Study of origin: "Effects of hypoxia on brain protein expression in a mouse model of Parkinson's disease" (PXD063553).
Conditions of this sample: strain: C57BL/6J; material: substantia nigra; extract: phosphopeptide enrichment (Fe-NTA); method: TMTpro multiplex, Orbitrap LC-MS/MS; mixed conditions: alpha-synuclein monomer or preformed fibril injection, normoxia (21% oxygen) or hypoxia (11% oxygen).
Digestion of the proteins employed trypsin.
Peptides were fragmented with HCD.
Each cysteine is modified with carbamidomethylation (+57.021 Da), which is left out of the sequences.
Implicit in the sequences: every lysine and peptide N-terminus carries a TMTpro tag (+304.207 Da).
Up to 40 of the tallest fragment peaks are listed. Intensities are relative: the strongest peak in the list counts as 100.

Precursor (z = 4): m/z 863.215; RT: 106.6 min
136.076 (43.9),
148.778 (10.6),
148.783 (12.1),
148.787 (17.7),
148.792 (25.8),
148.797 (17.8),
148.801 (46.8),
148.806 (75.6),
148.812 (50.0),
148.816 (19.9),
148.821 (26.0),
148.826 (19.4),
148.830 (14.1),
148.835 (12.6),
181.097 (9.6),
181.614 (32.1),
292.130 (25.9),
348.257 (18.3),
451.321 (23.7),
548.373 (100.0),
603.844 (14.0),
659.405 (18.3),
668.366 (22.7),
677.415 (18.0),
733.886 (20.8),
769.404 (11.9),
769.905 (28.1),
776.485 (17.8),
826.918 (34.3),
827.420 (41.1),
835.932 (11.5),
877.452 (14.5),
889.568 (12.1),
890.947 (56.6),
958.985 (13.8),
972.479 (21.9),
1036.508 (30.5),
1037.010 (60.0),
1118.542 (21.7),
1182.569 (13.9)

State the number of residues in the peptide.
It has 23 residues.

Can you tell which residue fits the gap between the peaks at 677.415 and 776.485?
Observed difference: 99.070. Matching residue: valine (V). Residue mass: 99.068.

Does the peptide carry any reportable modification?
The answer is no.

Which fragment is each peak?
[(451.321, "y1 +K"), (548.373, "y2 +P"), (677.415, "y3 +E"), (776.485, "y4 +V"), (889.568, "y5 +L"), (603.844, "b7(2+)"), (668.366, "b8(2+) +E"), (733.886, "b9(2+) +M"), (769.404, "b10(2+) +A"), (826.918, "b11(2+) +D"), (890.947, "b12(2+) +Q"), (972.479, "b13(2+) +Y"), (1036.508, "b14(2+) +Q"), (659.405, "y3-H2O"), (292.130, "int(QY)"), (136.076, "immonium Y"), (827.420, "b11(2+)+i"), (1037.010, "b14(2+)+i")]

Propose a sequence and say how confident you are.
ERLDQLFEMADQYQYQVVLVEPK (99%)

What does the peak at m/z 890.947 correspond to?
The peak at m/z 890.947 belongs to b12(2+), i.e. the first 12 residues (ERLDQLFEMADQ), charge 2+.

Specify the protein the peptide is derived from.
2',3'-cyclic-nucleotide 3'-phosphodiesterase (Cnp, P16330), residues 128 to 150.

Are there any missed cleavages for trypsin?
1 (after R2).